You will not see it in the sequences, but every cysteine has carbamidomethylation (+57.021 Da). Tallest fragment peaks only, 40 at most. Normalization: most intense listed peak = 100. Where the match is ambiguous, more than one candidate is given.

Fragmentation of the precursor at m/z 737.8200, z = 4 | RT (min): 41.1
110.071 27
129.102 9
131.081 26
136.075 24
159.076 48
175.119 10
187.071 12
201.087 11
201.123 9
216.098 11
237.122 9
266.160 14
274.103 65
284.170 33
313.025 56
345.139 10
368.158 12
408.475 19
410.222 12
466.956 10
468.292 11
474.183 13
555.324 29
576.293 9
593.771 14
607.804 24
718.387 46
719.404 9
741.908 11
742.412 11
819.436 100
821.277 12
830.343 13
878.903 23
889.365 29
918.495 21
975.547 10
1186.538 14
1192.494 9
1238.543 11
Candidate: (+42.01)-GDAESSEMQRPPPDCDDTVTYSALHK
Certainty: 0.60
Next best: other [0.40]
Neutral mass: 2947.251 Da
Marked peaks:
- 110.07: Imm-H
- 129.10: y1-H2O
- 136.08: Imm-Y
- 187.07: a2
- 266.16: y2-H2O
- 284.17: y2
- 410.22: y7++
- 468.29: y4
- 555.32: y5
- 718.39: y6
- 819.44: y7
- 918.50: y8

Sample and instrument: The analysed material came from Homo sapiens. Fragmentation method: HCD.